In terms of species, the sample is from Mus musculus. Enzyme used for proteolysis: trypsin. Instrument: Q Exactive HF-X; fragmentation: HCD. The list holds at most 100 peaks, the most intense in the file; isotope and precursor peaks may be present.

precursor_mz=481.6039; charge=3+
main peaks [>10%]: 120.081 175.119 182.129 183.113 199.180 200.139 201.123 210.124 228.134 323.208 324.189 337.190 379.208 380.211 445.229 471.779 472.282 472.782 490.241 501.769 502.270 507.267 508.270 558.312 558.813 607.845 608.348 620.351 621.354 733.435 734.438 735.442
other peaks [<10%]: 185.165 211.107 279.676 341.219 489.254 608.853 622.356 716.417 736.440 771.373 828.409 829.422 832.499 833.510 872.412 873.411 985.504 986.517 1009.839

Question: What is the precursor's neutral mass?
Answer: (m/z − 1.00728) × 3 = 1441.790 Da.

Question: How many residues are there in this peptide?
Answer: 12 residues in total.

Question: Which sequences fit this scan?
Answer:
1. EVVLLTDDRNLR - 0.99

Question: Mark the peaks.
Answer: 175.119 -> y1, 201.123 -> a2, 211.107 -> b2-H2O, 279.676 -> y4++, 337.190 -> y5++, 445.229 -> y7++, 501.769 -> y8++, 502.270 -> y8++ M+1, 558.312 -> y9++, 558.813 -> y9++ M+1, 607.845 -> y10++, 608.348 -> y10++ M+1, 608.853 -> y10++ M+2, 771.373 -> y6-NH3, 985.504 -> y8-NH3
Likely also present: QVIIQGFR/2 at m/z 480.79, with 228.134 -> b2, 341.219 -> b3, 379.208 -> y3, 507.267 -> y4, 620.351 -> y5, 733.435 -> y6, 832.499 -> y7